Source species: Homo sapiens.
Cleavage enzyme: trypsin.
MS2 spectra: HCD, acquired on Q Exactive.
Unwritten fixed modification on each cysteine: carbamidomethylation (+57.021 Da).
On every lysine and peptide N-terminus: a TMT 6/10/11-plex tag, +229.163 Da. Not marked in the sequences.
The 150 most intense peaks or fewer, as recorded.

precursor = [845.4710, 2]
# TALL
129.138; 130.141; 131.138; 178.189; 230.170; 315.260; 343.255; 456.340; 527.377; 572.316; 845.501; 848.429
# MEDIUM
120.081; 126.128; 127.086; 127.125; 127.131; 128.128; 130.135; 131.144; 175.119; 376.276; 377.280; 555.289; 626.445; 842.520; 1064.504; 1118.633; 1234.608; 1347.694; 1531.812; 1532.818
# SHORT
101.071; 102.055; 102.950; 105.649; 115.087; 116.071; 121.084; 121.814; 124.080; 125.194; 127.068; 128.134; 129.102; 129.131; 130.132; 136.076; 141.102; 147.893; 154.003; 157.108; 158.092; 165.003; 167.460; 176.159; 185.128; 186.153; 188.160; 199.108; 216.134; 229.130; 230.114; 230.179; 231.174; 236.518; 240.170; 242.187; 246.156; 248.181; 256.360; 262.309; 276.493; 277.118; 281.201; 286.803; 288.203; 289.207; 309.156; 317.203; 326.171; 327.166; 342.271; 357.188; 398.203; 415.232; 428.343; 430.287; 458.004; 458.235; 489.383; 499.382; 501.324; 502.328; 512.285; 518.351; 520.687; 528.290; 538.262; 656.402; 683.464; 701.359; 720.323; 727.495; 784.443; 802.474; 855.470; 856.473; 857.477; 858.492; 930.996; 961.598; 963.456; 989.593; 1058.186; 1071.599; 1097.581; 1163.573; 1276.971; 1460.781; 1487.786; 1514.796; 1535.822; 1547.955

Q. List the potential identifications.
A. ILAVTDFEPTQAR (almost certain, 99%)

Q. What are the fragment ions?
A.
imm(Q)	101.071
imm(E)	102.055
imm(F)	120.081
imm(F) isotope	121.084
reporter	126.128
reporter	127.125
reporter	127.131
reporter	128.128
reporter	128.134
reporter	129.131
reporter	129.138
reporter	130.132
reporter	130.135
reporter	130.141
reporter	131.138
reporter	131.144
y(1)-H2O	157.108
y(1)-NH3	158.092
y(1)	175.119
internal-LA	185.128
internal-PT	199.108
y(2)-NH3	229.130
internal-TQ	230.114
whole tag	230.170
whole tag isotope	231.174
y(2)	246.156
internal-FE	277.118
internal-PTQ-H2O	309.156
a(1)	315.260
internal-PTQ	327.166
b(1)	343.255
y(3)-NH3	357.188
internal-PTQA	398.203
a(2)	428.343
b(2)	456.340
y(4)-NH3	458.235
a(3)	499.382
b(3)	527.377
y(5)-NH3	555.289
y(5)	572.316
b(4)	626.445
y(6)	701.359
b(5)	727.495
b(6)	842.520
y(7)	848.429
a(7)	961.598
y(8)	963.456
b(7)	989.593
y(9)	1064.504
b(8)	1118.633
y(10)	1163.573
y(11)	1234.608
y(12)	1347.694

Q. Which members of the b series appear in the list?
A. b1, b2, b3, b4, b5, b6, b7 and b8.

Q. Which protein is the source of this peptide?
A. Endoplasmic reticulum aminopeptidase 2 (ERAP2, Q6P179), residues 193 to 205.

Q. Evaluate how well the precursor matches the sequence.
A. The m/z should be 845.4723 in theory, so the error is -1.5 ppm.